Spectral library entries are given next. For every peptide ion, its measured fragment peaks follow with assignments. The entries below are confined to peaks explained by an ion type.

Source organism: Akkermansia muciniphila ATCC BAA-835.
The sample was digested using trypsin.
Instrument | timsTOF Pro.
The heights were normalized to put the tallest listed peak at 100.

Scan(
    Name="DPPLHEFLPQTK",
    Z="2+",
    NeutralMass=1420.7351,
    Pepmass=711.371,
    data=[(310.135, 4, "b3"), (473.272, 7, "y4"), (560.275, 8, "b5"), (587.799, 2, "b10^2"), (596.329, 2, "y10-H2O^2"), (645.348, 9, "y11-NH3^2"), (733.422, 4, "y6"), (862.461, 2, "y7"), (949.482, 8, "b8"), (1209.660, 16, "y10"), (1306.708, 100, "y11"), (1421.736, 82, "prec")]
)
Probability: 95%